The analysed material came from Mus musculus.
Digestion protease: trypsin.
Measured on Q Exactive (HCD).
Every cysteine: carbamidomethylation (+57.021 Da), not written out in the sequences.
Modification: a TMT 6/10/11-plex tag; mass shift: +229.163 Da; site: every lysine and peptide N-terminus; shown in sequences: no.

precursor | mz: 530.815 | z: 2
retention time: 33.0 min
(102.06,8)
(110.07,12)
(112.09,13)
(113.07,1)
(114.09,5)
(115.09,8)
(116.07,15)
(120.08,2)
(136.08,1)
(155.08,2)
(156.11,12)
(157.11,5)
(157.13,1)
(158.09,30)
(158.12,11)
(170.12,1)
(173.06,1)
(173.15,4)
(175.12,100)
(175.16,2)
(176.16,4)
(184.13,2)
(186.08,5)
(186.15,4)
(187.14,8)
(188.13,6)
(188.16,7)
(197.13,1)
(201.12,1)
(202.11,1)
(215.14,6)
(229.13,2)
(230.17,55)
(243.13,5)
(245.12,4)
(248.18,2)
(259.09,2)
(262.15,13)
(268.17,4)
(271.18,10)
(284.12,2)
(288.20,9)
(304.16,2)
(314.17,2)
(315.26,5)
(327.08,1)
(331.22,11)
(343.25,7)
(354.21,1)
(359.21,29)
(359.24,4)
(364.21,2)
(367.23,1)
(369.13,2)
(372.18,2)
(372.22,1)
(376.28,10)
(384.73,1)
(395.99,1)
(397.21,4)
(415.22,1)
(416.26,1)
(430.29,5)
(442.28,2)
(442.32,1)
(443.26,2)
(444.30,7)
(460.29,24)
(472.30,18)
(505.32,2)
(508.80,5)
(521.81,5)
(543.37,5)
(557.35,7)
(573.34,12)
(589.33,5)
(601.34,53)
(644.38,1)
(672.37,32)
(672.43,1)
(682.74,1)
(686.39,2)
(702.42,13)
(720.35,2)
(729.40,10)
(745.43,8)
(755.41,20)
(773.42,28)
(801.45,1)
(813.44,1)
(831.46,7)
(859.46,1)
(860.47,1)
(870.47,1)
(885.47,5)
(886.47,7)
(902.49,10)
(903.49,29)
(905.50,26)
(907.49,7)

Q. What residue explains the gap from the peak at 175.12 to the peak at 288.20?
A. The observed gap, 113.08, agrees with the residue mass of leucine or isoleucine (L/I), 113.08.

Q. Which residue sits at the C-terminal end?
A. Arginine, i.e. R.

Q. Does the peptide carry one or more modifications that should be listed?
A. Modifications to report: none.

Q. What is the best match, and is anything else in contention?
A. ELEATLR, probability 0.98

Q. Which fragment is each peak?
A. 102.06 E immonium, 112.09 R-17 immonium, 157.11 y1-18, 158.09 y1-17, 175.12 y1, 187.14 TL-28 internal, 197.13 TL-18 internal, 215.14 TL internal, 230.17 tag ion, 243.13 LE internal, 271.18 y2-17, 288.20 y2, 314.17 LEA internal, 331.22 a1, 359.21 b1, 372.22 y3-17, 415.22 LEAT internal, 442.28 y4-18, 443.26 y4-17, 444.30 a2, 460.29 y4, 472.30 b2, 521.81 prec-18(2+), 573.34 a3, 589.33 y5, 601.34 b3, 644.38 a4, 672.37 b4, 702.42 y6, 745.43 a5, 755.41 b5-18, 773.42 b5

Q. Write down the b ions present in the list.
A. b1, b2, b3, b4 and b5.

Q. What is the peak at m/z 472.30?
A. The signal at m/z 472.30 corresponds to b2, namely the first 2 residues (EL), charge 1+.

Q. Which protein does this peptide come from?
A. Zinc finger FYVE domain-containing protein 26 (Zfyve26, Q5DU37), residues 2124 to 2130.